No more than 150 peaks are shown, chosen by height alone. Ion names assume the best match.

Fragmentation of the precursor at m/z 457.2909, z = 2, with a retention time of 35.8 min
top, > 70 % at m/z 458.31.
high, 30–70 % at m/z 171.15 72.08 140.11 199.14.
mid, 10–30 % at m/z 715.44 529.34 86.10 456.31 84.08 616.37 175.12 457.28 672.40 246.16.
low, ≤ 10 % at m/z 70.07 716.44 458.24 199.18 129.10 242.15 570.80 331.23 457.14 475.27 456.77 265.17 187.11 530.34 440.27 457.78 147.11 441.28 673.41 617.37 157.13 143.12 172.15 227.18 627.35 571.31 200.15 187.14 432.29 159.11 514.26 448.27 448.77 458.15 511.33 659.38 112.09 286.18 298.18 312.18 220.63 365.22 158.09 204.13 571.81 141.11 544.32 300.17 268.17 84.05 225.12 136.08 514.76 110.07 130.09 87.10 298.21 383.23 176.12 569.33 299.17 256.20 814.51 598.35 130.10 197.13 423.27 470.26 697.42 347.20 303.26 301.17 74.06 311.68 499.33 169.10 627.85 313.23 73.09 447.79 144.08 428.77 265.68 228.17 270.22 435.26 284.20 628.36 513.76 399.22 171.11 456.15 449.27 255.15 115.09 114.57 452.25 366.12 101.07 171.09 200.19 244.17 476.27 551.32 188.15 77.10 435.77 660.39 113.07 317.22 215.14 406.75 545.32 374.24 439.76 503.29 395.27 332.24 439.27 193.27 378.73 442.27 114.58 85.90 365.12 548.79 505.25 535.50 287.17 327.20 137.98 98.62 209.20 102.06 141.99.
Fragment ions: y1 +K (147.11), y2 +K[+56.0262] (331.23), y3 +T (432.29), y4 +P (529.34), y4++ (265.17), y5 +S (616.37), y6 +V (715.44), y7 +V (814.51), b2 +VV (199.14), b3 +V (298.21), y1-H2O (129.10), y1-NH3 (130.09), y2-H2O (313.23), y4-H2O (511.33), y5-H2O (598.35), a2 (171.15), a3 (270.22), int. VS-CO (159.11), int. VS-H2O (169.10), int. VS (187.11), int. TK[+56.0262]-H2O (268.17), int. TK[+56.0262] (286.18), int. PTK[+56.0262]-H2O (365.22), int. PTK[+56.0262] (383.23), int. SPTK[+56.0262] (470.26), imm P (70.07), imm V (72.08), imm T (74.06), imm K-NH3 (84.08), imm V isotope (73.09), a2 isotope (172.15), b2 isotope (200.15), y4++ isotope (265.68), y2 isotope (332.24), y4 isotope (530.34), y5 isotope (617.37), y6 isotope (716.44)
ID: VVVSPTK[+56.0262]K
Chance of being right: 90%
Molecular formula: C42H76N10O12 | Explained intensity: 40% | Cleavages seen: 7 of 7 | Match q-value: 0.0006 | Protein: Nucleolin (NCL, P19338) | Species: Homo sapiens

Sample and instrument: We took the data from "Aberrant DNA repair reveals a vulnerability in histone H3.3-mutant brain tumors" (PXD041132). The origin of the sample is Homo sapiens. Recorded for this sample: strain: U2OS; material: cells (histone gel bands from total extract). The peptides come from proteins digested with trypsin. MS instrument: Q Exactive HF | fragmentation: HCD.